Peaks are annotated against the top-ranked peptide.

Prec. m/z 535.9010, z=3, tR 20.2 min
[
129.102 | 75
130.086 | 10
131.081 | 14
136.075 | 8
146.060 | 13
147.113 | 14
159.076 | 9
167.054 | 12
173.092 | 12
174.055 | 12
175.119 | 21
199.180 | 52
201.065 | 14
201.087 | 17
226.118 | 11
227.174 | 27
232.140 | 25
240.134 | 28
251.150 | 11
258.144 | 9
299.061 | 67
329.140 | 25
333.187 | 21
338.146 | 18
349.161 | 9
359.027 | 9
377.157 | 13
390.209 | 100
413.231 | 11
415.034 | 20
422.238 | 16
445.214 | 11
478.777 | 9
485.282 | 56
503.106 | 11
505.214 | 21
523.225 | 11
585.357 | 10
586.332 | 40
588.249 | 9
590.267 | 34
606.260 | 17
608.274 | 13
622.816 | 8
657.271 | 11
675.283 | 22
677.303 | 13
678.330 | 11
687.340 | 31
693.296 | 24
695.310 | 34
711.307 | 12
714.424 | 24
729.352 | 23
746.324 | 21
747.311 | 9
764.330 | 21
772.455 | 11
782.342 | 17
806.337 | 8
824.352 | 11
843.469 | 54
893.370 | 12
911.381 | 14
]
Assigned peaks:
175.119	y1
232.140	y2
333.187	y3
390.209	y4
608.274	y5
695.310	y6
824.352	y7
201.087	b2
523.225	b5
711.307	b7
782.342	b8
911.381	b9
590.267	y5-H2O
677.303	y6-H2O
806.337	y7-H2O
377.157	b4-H2O
505.214	b5-H2O
693.296	b7-H2O
764.330	b8-H2O
893.370	b9-H2O
173.092	a2
Proposed peptide: EAGHQTSAESW[Dioxidation]GTGR [0.90]
Chemical formula: C64H96N22O27
Error: -0.2 ppm
Share of listed intensity explained: 34%
Bonds covered: 10 of 14
Source protein: Large ribosomal subunit protein uL4 C-terminal domain-containing protein (100114585, A0A7M7G9F4)
Residues: 59-73
Species: Nasonia vitripennis
Measured neutral mass: 1604.681 Da
Residues whose order the peaks leave open: E1-A2, G3-Q5, T6-S7

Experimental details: Origin (species): Nasonia vitripennis. The digest was prepared with trypsin. MS/MS acquired on Q Exactive HF.